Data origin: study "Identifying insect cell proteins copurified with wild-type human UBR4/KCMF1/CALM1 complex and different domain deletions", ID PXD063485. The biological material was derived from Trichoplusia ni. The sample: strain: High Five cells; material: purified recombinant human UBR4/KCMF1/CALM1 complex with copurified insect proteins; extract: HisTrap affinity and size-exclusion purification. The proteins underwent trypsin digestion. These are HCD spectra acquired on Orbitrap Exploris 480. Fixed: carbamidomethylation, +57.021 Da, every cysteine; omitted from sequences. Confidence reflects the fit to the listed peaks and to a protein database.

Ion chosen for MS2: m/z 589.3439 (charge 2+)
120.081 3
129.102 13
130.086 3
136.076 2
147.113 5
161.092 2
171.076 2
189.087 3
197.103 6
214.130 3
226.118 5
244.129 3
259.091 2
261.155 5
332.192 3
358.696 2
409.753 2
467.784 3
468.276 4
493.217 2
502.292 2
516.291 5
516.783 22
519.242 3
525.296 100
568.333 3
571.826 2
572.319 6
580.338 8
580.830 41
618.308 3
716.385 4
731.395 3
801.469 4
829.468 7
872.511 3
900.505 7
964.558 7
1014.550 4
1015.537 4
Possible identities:
1. GRISRYLANK, probability 90%
Modified residues: none
Molecular formula: C51H88N18O14
Error: +0.4 ppm
Bonds covered: 4 of 9
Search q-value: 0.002
Protein's organism: Trichoplusia ni
Measured neutral mass: 1176.673 Da
Annotated peaks:
120.081 3 ?
129.102 13 y1-H2O+
130.086 3 y1-NH3+
136.076 2 immonium Y
147.113 5 y1+
161.092 2 ?
171.076 2 ?
189.087 3 ?
197.103 6 b2-NH3+
214.130 3 b2+
226.118 5 ?
244.129 3 y2-NH3+
259.091 2 ?
261.155 5 y2+
332.192 3 y3+
358.696 2 b6-NH3++
409.753 2 ?
467.784 3 ?
468.276 4 ?
493.217 2 ?
502.292 2 ?
516.291 5 b9++
516.783 22 ?
519.242 3 ?
525.296 100 ?
568.333 3 ?
571.826 2 ?
572.319 6 ?
580.338 8 prec-H2O++
580.830 41 prec-NH3++
618.308 3 ?
716.385 4 b6-NH3+
731.395 3 ?
801.469 4 ?
829.468 7 b7-NH3+
872.511 3 ?
900.505 7 b8-NH3+
964.558 7 y8+
1014.550 4 b9-NH3+
1015.537 4 ?